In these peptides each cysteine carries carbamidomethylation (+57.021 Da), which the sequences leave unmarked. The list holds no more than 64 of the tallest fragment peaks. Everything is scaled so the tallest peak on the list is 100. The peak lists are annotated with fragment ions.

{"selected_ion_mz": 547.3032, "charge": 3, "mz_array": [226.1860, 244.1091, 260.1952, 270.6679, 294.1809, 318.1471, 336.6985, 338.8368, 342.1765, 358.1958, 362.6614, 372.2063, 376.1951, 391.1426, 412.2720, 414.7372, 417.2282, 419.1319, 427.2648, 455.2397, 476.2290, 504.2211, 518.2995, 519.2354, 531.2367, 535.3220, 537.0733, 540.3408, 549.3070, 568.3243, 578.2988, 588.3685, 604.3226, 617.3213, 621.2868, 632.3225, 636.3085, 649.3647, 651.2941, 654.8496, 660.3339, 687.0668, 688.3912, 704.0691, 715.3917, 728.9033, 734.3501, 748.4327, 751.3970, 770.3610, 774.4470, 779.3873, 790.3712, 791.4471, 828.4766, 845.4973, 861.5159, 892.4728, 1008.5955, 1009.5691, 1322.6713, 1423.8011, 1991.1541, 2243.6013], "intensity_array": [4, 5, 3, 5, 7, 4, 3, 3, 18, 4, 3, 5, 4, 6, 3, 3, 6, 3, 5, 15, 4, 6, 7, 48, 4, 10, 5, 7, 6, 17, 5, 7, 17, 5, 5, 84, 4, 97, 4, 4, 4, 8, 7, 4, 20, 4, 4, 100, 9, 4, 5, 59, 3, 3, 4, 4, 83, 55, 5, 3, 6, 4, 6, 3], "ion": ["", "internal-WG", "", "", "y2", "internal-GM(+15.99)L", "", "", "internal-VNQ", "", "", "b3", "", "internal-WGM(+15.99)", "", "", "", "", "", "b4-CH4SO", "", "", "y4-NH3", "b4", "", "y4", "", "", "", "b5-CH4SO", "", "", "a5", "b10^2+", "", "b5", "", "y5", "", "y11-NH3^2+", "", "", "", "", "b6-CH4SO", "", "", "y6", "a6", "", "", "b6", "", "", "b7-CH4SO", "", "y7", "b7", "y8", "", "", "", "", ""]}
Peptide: KWGM(+15.99)LFLVNQLFK
Probability correct: 99%
Modifications: oxidation on M4
Calculated monoisotopic mass: 1638.8956 Da
Explained intensity: 80%
Backbone bonds with an ion: 9 of 12
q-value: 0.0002
Protein: PCI domain-containing protein 2 (Pcid2, Q8BFV2)
Taxon: Mus musculus
Neutral mass: 1638.888 Da

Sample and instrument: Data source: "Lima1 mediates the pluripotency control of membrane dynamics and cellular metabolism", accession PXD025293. The sample under study is from Mus musculus. Sample conditions: treatment: proximity-dependent biotinylation of Lima1 interactors; extract: anti-biotin antibody enrichment of biotinylated peptides. Digested with trypsin. Data acquired on timsTOF Pro. Note that fragments of known charge are reported as if singly charged.